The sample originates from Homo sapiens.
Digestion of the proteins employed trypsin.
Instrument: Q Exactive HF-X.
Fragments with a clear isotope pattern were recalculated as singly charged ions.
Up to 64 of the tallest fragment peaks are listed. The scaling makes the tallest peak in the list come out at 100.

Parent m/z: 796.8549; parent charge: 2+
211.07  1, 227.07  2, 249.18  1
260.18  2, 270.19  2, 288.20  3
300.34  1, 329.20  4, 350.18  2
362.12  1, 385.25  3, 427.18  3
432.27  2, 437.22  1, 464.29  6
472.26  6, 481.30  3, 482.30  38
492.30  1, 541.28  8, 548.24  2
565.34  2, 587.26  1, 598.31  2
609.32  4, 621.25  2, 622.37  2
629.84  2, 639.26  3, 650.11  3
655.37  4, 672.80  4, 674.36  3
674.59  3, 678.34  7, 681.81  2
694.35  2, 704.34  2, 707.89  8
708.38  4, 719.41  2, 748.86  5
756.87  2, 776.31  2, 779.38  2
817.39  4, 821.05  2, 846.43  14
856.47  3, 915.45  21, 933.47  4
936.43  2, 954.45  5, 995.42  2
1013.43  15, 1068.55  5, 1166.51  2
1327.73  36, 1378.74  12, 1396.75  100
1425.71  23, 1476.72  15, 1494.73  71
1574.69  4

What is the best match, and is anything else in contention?
1. S[+79.9663]PR[+6.0201]PDHPGT[+79.9663]PPHK[+4.0251]	99%

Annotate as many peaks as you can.
y2 = 288.20 | y3 = 385.25 | y4 = 482.30 | y7 = 817.39 | y8 = 954.45 | y12 = 1425.71 | b3 = 427.18 | b5 = 639.26 | b6 = 776.31 | y2-H2O = 270.19 | y4-H2O = 464.29 | y5-H3PO4 = 565.34 | y6-H3PO4 = 622.37 | y7-H3PO4 = 719.41 | y8-H3PO4 = 856.47 | y8-H2O = 936.43 | y10-H3PO4 = 1068.55 | y12-H3PO4 = 1327.73 | y12-H2O^2+ = 704.34 | b3-H3PO4 = 329.20 | b5-H3PO4 = 541.28 | b5-H2O = 621.25 | b6-H3PO4 = 678.34 | b9-H3PO4 = 1013.43 | b12-H3PO4^2+ = 672.80 | internal PR[+6.0201]PD = 472.26 | internal PR[+6.0201]PDH = 609.32

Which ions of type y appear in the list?
y2, y3, y4, y7, y8 and y12.

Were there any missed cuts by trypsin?
The peptide contains none.

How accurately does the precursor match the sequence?
The calculated value is m/z 796.8544, and the resulting error is +0.6 ppm.

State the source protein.
Wee1-like protein kinase (WEE1, P30291), residues 165 to 177.